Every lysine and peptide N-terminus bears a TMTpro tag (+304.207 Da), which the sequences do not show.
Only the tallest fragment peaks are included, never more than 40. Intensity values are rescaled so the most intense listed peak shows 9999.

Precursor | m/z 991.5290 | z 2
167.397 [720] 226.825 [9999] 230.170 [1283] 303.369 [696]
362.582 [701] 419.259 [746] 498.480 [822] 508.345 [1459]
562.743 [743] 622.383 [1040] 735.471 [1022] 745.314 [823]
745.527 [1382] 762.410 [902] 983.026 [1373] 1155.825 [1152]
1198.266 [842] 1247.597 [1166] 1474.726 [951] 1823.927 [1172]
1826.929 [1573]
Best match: NSQQQNQDLNGK
Posterior probability: 90%
Other contenders: nothing close
Formula: C69[13C]14H138N22[15N]4O29
Monoisotopic mass: 1981.0474 Da
Backbone bonds with an ion: 5 of 11
Protein: Uncharacterized protein (Bd0635, Q6MQ49)
Observed mass: 1981.043 Da
Residues whose order the peaks leave open: S2-Q4, Q5-D8, G11-K12
Fragment annotation:
167.397 [720] [none] 226.825 [9999] [none] 230.170 [1283] [none] 303.369 [696] [none]
362.582 [701] [none] 419.259 [746] [b1+] 498.480 [822] [none] 508.345 [1459] [y2+]
562.743 [743] [none] 622.383 [1040] [y3+] 735.471 [1022] [y4+] 745.314 [823] [none]
745.527 [1382] [none] 762.410 [902] [b4+] 983.026 [1373] [parent-NH3++] 1155.825 [1152] [none]
1198.266 [842] [none] 1247.597 [1166] [b8+] 1474.726 [951] [b10+] 1823.927 [1172] [none]
1826.929 [1573] [none]

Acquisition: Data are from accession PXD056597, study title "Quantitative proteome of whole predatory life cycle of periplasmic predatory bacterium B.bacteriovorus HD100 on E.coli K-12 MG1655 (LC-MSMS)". Taxonomy: Bdellovibrio bacteriovorus HD100. Sample details: strain: HD100 and K-12 MG1655; material: cell pellet; genotype: wild type; medium: Ca/HEPES buffer. Proteins were cut into peptides with trypsin. Mass spectrometer used: Orbitrap Fusion Lumos.